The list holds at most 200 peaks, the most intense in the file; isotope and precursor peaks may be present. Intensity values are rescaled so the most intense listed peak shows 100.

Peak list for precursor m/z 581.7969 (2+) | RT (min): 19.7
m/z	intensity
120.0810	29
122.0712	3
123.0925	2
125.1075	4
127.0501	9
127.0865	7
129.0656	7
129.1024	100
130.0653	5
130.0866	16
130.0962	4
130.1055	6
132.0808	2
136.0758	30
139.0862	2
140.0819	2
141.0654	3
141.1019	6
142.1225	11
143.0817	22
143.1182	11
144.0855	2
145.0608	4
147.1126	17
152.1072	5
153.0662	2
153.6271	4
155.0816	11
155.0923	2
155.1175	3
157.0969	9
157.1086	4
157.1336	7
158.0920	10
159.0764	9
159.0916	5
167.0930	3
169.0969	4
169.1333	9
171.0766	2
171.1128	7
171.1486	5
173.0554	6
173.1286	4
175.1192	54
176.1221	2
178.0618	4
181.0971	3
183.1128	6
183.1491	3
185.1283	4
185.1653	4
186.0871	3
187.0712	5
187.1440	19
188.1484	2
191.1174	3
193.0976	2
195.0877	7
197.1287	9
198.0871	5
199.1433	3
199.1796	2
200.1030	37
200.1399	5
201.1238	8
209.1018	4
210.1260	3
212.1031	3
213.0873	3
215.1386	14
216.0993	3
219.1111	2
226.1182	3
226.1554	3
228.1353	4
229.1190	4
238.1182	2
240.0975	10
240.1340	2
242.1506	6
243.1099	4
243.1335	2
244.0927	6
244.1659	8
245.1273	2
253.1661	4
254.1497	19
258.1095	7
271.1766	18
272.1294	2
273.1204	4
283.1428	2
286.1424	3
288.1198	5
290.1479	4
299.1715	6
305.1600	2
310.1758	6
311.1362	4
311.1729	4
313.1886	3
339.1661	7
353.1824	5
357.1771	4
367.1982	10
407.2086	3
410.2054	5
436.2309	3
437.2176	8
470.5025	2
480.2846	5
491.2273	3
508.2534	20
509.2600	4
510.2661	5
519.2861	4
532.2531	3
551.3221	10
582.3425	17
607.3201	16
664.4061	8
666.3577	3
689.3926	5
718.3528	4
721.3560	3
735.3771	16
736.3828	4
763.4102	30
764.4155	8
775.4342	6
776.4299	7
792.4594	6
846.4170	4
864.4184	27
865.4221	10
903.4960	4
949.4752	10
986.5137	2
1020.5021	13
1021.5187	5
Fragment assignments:
175.1192 y1
290.1479 y2
437.2176 y3
508.2534 y4
607.3201 y5
735.3771 y6
864.4184 y7
1020.5021 y9
143.0817 b2
200.1030 b3
299.1715 b4
157.1086 y1-H2O
158.0920 y1-NH3
273.1204 y2-NH3
491.2273 y4-NH3
718.3528 y6-NH3
846.4170 y7-H2O
410.2054 b5-H2O
271.1766 a4
228.1353 internal AGV
286.1424 internal GVE
339.1661 internal VEQ-H2O
357.1771 internal VEQ
120.0810 F immonium
144.0855 b2 M+1
176.1221 y1 M+1
509.2600 y4 M+1
736.3828 y6 M+1
865.4221 y7 M+1
Best hit: AAGVEQVAFDR [99%]
PTMs: none
Elemental formula: C50H79N15O17
Precursor mass error: +1.2 ppm
Intensity explained: 31%
Backbone bonds with an ion: 9 of 10
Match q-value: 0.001
Precursor neutral mass: 1161.579 Da

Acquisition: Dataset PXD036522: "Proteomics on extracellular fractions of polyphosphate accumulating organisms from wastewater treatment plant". Freeze-dried biomass EPS extracted in 0.1 M NaOH at 80 °C, dialysed; bead beating in B-PER/TEAB, acetone precipitation, DTT/IAA, trypsin, Oasis HLB cleanup; label-free DDA shotgun proteomics on EASY nLC 1200 with Q Exactive Plus. Recorded for this sample: organism: polyphosphate accumulating organism enrichment (Ca. Accumulibacter, Dechloromonas); material: extracellular polymeric substances of enrichment biomass; treatment: 13C-acetate labelling; medium: mineral medium with acetate and yeast extract; setting: anaerobic-aerobic sequencing batch reactor, end of aerobic phase; extract: alkaline EPS extraction (0.1 M NaOH, 80 °C). The digest was prepared with trypsin. Fragmentation type: HCD.